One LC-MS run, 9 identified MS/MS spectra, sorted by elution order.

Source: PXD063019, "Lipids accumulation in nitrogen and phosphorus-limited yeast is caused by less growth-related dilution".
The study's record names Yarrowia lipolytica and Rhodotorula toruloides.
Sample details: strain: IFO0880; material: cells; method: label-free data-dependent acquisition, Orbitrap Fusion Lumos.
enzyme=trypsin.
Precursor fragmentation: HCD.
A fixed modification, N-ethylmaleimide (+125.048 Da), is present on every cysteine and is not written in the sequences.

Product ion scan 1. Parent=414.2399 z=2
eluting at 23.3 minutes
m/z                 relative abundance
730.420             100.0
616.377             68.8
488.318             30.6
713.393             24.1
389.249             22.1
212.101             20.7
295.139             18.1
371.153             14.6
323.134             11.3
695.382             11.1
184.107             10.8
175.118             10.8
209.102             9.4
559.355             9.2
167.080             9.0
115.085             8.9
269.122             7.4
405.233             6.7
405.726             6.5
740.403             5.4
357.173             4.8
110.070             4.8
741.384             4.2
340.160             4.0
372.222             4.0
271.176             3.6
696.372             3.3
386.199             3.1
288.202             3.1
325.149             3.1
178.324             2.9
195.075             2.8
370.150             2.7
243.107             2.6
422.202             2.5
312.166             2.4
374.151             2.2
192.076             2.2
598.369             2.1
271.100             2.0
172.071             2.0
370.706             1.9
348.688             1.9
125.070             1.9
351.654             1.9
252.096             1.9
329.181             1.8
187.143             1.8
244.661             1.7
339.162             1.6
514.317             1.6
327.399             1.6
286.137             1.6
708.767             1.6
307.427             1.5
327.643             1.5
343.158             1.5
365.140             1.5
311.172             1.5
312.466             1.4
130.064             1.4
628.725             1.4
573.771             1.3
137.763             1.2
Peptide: PNGAVTIR
Posterior probability: 0.99
Modifications: none
Molecular formula: C35H62N12O11
Explained intensity: 72%
Peak assignments: y7 = 730.420, y6 = 616.377, y4 = 488.318, y7-17 = 713.393, y3 = 389.249, b2 = 212.101, b4-17 = 323.134, a2 = 184.107, y1 = 175.118, y5 = 559.355, b3 = 269.122, parent-18^2+ = 405.233, parent-17^2+ = 405.726, b4 = 340.160, y3-17 = 372.222, y2-17 = 271.176, y2 = 288.202, b2-17 = 195.075, int NGA = 243.107, b5-17 = 422.202, a4 = 312.166, y6-18 = 598.369, int NG = 172.071, b3-17 = 252.096, int GAVT = 329.181, y4^2+ = 244.661

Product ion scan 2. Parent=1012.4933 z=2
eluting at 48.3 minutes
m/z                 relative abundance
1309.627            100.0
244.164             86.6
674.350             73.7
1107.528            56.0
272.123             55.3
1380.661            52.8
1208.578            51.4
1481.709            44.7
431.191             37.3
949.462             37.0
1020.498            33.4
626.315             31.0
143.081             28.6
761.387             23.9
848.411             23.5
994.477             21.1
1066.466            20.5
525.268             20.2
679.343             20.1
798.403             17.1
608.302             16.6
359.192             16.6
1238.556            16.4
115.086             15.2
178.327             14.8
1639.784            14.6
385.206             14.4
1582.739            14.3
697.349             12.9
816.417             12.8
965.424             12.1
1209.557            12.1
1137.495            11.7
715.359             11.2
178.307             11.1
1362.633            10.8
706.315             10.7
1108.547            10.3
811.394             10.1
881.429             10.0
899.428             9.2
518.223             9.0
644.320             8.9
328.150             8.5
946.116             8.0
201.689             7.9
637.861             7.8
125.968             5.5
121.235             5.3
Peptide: AAELGTTATTSATSSPAFDPK
Posterior probability: 0.99
Modifications: none
Molecular formula: C86H138N22O34
Explained intensity: 79%
Peak assignments: y13 = 1309.627, y2 = 244.164, y6 = 674.350, y11 = 1107.528, b3 = 272.123, y14 = 1380.661, y12 = 1208.578, y15 = 1481.709, int PAFD = 431.191, y9 = 949.462, y10 = 1020.498, b7-18 = 626.315, b2 = 143.081, y7 = 761.387, y8 = 848.411, b6-18 = 525.268, b9-18 = 798.403, y3 = 359.192, a2 = 115.086, y17 = 1639.784, b4 = 385.206, y16 = 1582.739, b8-18 = 697.349, b9 = 816.417, b8 = 715.359, y14-18 = 1362.633, y17-18^2+ = 811.394, b7 = 644.320

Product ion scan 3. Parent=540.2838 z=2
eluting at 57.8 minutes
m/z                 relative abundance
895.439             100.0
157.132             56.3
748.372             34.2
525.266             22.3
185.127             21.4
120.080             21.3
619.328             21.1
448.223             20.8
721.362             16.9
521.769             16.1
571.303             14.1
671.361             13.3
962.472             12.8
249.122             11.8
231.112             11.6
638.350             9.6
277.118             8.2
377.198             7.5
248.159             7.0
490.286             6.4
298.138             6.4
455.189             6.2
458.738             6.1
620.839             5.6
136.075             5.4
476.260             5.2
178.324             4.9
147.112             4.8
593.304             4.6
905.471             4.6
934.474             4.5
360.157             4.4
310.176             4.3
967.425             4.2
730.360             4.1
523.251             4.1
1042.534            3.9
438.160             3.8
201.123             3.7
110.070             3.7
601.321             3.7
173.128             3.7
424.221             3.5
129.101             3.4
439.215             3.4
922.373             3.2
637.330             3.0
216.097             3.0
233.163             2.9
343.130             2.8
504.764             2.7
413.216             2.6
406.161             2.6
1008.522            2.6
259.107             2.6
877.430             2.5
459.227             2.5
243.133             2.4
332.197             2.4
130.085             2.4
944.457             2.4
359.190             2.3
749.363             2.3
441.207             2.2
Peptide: ALFEELETK
Posterior probability: 0.99
Modifications: none
Molecular formula: C49H78N10O17
Explained intensity: 60%
Peak assignments: y7 = 895.439, a2 = 157.132, y6 = 748.372, b2 = 185.127, immonium F = 120.080, y5 = 619.328, y7^2+ = 448.223, int FE-28 = 249.122, int FE = 277.118, y3 = 377.198, y2 = 248.159, y4 = 490.286, y1 = 147.112, y6-18 = 730.360, y5-18 = 601.321, y1-18 = 129.101, y7-18^2+ = 439.215, y8^2+ = 504.764, int FEE = 406.161, y8 = 1008.522, int FE-18 = 259.107, y7-18 = 877.430, int EL = 243.133, b3 = 332.197, y1-17 = 130.085, y3-18 = 359.190

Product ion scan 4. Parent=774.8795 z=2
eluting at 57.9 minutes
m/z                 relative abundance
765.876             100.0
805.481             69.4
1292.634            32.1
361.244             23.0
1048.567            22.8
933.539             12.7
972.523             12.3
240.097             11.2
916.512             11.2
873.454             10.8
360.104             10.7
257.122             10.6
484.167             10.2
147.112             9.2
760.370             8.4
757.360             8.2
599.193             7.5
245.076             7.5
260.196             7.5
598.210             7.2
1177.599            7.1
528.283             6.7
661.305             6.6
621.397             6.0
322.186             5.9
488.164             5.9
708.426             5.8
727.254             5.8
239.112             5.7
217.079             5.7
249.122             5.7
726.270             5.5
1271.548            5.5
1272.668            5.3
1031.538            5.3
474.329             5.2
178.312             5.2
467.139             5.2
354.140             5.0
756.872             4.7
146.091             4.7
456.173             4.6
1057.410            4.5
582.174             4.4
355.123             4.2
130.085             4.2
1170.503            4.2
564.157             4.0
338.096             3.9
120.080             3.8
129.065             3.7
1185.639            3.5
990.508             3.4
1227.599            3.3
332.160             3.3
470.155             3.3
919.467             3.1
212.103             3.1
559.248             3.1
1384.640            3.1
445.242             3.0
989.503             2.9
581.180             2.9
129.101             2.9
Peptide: QQN(+0.98)EDQPSFITIK
Posterior probability: 0.99
Modifications: deamidation on N3
Molecular formula: C67H105N17O25
Explained intensity: 77%
Peak assignments: parent-18^2+ = 765.876, y7 = 805.481, y11 = 1292.634, y3 = 361.244, y9 = 1048.567, y8 = 933.539, b2-17 = 240.097, y8-17 = 916.512, int N(+0.98)ED = 360.104, b2 = 257.122, b4-17 = 484.167, y1 = 147.112, b5-17 = 599.193, int N(+0.98)E = 245.076, y2 = 260.196, b5-18 = 598.210, y10 = 1177.599, y5 = 621.397, int QN(+0.98)ED = 488.164, y6 = 708.426, b6-17 = 727.254, b2-18 = 239.112, int N(+0.98)E-28 = 217.079, b6-18 = 726.270, b11-18 = 1271.548, y9-17 = 1031.538, y4 = 474.329, b3-18 = 354.140, b9-18 = 1057.410, b3-17 = 355.123, y1-17 = 130.085, b10-18 = 1170.503, immonium F = 120.080, int PSF = 332.160, b12-18 = 1384.640, int PSFI = 445.242, y1-18 = 129.101

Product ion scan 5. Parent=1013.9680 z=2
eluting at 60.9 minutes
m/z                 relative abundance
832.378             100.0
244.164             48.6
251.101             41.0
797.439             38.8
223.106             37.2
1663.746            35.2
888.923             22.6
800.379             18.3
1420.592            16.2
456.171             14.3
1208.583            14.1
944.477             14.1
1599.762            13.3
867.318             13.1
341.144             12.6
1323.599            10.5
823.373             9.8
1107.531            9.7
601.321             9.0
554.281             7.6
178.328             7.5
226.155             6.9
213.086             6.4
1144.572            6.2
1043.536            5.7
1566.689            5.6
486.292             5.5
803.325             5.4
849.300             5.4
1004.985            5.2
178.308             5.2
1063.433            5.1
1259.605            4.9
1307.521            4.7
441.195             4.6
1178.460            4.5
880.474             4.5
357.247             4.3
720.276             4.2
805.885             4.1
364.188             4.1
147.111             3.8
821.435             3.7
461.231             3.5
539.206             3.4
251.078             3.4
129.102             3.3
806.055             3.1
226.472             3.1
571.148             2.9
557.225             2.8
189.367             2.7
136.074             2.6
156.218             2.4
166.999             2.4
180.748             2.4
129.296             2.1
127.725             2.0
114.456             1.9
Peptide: SYIPDQDTYM(+15.99)PVDEIPK
Posterior probability: 0.99
Modifications: oxidation on M10
Molecular formula: C90H135N19O32S
Explained intensity: 79%
Peak assignments: y14^2+ = 832.378, y2 = 244.164, b2 = 251.101, y7 = 797.439, a2 = 223.106, y14 = 1663.746, y15^2+ = 888.923, y14-64^2+ = 800.379, int PDQD = 456.171, y10 = 1208.583, y8 = 944.477, int PDQ = 341.144, y11 = 1323.599, y14-18^2+ = 823.373, y9 = 1107.531, y5 = 601.321, y9^2+ = 554.281, y2-18 = 226.155, int PD = 213.086, y9-64 = 1043.536, y13 = 1566.689, y4 = 486.292, y11-64 = 1259.605, int PVDE = 441.195, y8-64 = 880.474, y3 = 357.247, int PDQDTY = 720.276, b3 = 364.188, y1 = 147.111, b4 = 461.231, y1-18 = 129.102, immonium Y = 136.074

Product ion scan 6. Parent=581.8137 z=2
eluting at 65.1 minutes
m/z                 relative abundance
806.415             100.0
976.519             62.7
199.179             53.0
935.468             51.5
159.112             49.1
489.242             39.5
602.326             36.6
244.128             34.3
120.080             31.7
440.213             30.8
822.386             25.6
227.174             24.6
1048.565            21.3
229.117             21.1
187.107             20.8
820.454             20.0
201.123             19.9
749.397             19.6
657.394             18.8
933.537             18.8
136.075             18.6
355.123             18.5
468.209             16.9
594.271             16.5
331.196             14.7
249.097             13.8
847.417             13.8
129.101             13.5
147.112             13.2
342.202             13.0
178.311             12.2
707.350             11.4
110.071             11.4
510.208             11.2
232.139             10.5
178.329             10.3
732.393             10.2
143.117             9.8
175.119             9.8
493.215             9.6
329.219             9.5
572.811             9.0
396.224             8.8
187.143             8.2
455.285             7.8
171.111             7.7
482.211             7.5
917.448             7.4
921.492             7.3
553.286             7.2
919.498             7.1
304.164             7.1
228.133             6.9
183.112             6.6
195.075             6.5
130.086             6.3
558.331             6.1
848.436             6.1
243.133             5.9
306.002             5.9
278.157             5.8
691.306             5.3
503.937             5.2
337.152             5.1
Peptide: SVGLGFLGAEGR
Posterior probability: 0.99
Modifications: none
Molecular formula: C51H83N15O16
Explained intensity: 40%
Peak assignments: y8 = 806.415, y10 = 976.519, a2 = 159.112, y5 = 489.242, y6 = 602.326, b3 = 244.128, immonium F = 120.080, b2 = 187.107, y7 = 749.397, y2 = 232.139, y1 = 175.119, parent-18^2+ = 572.811, b5-18 = 396.224, y9 = 919.498, int GLG = 228.133

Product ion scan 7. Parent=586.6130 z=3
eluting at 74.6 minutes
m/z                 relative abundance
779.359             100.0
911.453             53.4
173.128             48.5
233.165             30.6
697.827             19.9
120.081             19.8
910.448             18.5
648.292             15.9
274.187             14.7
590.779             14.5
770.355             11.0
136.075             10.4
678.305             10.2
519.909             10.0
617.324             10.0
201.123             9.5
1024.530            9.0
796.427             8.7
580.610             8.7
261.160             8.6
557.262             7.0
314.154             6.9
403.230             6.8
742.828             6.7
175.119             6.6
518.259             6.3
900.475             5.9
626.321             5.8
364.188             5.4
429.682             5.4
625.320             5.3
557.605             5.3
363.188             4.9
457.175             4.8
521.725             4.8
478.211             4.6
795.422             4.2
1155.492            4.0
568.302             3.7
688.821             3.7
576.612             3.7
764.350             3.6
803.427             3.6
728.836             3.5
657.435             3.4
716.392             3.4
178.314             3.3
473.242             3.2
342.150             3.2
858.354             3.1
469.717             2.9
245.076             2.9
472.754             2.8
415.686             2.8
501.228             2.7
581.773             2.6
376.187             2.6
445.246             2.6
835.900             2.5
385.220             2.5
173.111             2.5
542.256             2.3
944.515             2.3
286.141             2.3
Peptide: SIYVDLEPSVVDEVR plus a calcium ion in place of two protons (+37.947 Da), site not determined
Posterior probability: 0.90
Peak assignments: y13^2+ = 779.359, a2 = 173.128, y12^2+ = 697.827, y11^2+ = 648.292, y2 = 274.187, y10^2+ = 590.779, y13-18^2+ = 770.355, immonium Y = 136.075, y13^3+ = 519.909, y5 = 617.324, b2 = 201.123, parent-18^3+ = 580.610, y3 = 403.230, y1 = 175.119, y4 = 518.259, y8 = 900.475, b3 = 364.188, y14^3+ = 557.605, y12-18^2+ = 688.821, y7 = 803.427, y6 = 716.392, b7 = 858.354, int DE = 245.076, y4-17 = 501.228, y10-18^2+ = 581.773, b4-18 = 445.246, y14^2+ = 835.900, y3-18 = 385.220

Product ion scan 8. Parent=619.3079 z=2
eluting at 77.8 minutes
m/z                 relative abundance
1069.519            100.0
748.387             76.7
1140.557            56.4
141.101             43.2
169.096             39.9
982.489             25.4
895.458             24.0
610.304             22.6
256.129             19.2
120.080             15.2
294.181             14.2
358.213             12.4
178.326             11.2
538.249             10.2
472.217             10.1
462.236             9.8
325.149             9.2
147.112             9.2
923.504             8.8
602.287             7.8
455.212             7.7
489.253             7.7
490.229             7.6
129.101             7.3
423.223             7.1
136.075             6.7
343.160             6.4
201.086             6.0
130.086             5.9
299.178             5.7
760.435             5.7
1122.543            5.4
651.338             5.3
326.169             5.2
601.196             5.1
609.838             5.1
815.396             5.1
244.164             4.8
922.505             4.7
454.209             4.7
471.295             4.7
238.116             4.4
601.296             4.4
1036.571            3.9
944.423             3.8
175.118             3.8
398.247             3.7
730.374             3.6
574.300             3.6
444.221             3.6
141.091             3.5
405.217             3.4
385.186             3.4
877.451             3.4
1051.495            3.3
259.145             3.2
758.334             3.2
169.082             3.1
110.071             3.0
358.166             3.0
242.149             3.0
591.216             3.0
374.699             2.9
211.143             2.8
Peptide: PASSFPLDEFK
Posterior probability: 0.99
Modifications: none
Molecular formula: C58H84N12O18
Explained intensity: 81%
Peak assignments: y9 = 1069.519, y6 = 748.387, y10 = 1140.557, a2 = 141.101, b2 = 169.096, y8 = 982.489, y7 = 895.458, parent-18^2+ = 610.304, b3 = 256.129, immonium F = 120.080, y2 = 294.181, int FPL = 358.213, y4 = 538.249, b5-18 = 472.217, a5 = 462.236, b4-18 = 325.149, y1 = 147.112, int PLDE = 455.212, b5 = 490.229, y1-18 = 129.101, y3 = 423.223, b4 = 343.160, y1-17 = 130.086, y10-18 = 1122.543, y5 = 651.338, y5^2+ = 326.169, b8 = 815.396, b3-18 = 238.116, b9 = 944.423, y6-18 = 730.374, y3-18 = 405.217, y7-18 = 877.451, y9-18 = 1051.495, y6^2+ = 374.699, int PL = 211.143

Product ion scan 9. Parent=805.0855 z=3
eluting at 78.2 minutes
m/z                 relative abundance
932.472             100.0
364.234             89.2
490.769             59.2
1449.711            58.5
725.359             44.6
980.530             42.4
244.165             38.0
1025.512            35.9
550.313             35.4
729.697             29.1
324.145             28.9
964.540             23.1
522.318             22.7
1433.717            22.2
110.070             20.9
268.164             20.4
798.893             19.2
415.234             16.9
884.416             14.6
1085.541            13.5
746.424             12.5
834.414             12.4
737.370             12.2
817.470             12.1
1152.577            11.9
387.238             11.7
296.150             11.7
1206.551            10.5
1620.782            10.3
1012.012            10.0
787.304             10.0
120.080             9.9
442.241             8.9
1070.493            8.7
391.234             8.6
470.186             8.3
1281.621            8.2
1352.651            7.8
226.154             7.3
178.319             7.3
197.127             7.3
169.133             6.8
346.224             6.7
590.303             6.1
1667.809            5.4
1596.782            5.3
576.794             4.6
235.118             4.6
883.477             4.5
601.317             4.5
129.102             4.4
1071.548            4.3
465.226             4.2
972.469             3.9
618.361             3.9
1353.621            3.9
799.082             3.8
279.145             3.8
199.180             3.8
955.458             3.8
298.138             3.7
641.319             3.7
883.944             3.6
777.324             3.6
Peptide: LIHWPVAFPAEGDPHQNLFPK
Posterior probability: 0.99
Modifications: none
Molecular formula: C116H165N29O28
Explained intensity: 88%
Peak assignments: y17^2+ = 932.472, b3 = 364.234, y8^2+ = 490.769, y13 = 1449.711, y13^2+ = 725.359, y8 = 980.530, y2 = 244.165, y18^2+ = 1025.512, b4 = 550.313, y19^3+ = 729.697, int HW = 324.145, b8 = 964.540, a4 = 522.318, b13 = 1433.717, immonium H = 110.070, int PVA = 268.164, y14^2+ = 798.893, int PVAF = 415.234, b19^2+ = 1085.541, b15^2+ = 834.414, int PHQNLF = 737.370, b7 = 817.470, y10 = 1152.577, int HW-28 = 296.150, b18^2+ = 1012.012, immonium F = 120.080, y7^2+ = 442.241, y3 = 391.234, int PAEGD = 470.186, y11 = 1281.621, y12 = 1352.651, y2-18 = 226.154, int PV = 197.127, int PV-28 = 169.133, b3-18 = 346.224, int PHQNL = 590.303, y14 = 1596.782, y10^2+ = 576.794, int PH = 235.118, y7 = 883.477, y1-18 = 129.102, y5 = 618.361, parent-18^3+ = 799.082, a2 = 199.180, int PAE = 298.138, y11^2+ = 641.319, y16^2+ = 883.944